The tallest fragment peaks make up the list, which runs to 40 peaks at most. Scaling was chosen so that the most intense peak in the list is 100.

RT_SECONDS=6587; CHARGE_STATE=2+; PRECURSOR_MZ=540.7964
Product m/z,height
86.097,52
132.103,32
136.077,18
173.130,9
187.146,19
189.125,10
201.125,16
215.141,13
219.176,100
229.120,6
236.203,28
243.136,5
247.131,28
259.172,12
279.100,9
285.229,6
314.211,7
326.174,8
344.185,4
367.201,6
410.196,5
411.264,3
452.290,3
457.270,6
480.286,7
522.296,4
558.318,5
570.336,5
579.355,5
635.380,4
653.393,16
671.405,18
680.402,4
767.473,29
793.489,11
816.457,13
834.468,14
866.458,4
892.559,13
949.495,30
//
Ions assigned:
132.103	y(1)
247.131	y(2)
410.196	y(3)
866.458	y(7)
215.141	b(2)
457.270	b(4)
558.318	b(5)
671.405	b(6)
834.468	b(7)
949.495	b(8)
229.120	y(2)-H2O
653.393	b(6)-H2O
816.457	b(7)-H2O
187.146	a(2)
243.136	LE internal
279.100	YD internal
326.174	LET-H2O internal
344.185	LET internal
86.097	immonium L/I
136.077	immonium Y
Hits:
#1 TILETLYDL | fairly confident, 95%
#2 TIELTLYDL | doubtful, 5%
The peaks leave doubt about the order of one residue pair.
Elemental formula: C50H81N9O17 | Theoretical neutral mass: 1079.5750 Da | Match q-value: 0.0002 | From protein: Glycogen debranching enzyme (AGL, P35573) | Protein positions: 1524-1532 | Observed mass: 1079.578 Da | Order taken from the database: T1-I2, L3-E4
Looks chimeric with: SLLPPTALVGL [z=2] - y(2) 189.125, b(2) 201.125, b(3) 314.211, b(4) 411.264, b(7) 680.402, y(8) 767.473, b(8) 793.489, b(9) 892.559

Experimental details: The biological source of the sample is Homo sapiens. Recorded for this sample: run type: fraction series; strain: SK-N-MC expressing HLA-A*02:01; material: cells; health: Ewing sarcoma; treatment: untreated; extract: HLA class I peptides (bb7.2 immunoprecipitation); fraction: 4. Sample preparation did not include digestion with a protease. The mass spectrometer used for acquisition was Orbitrap Fusion.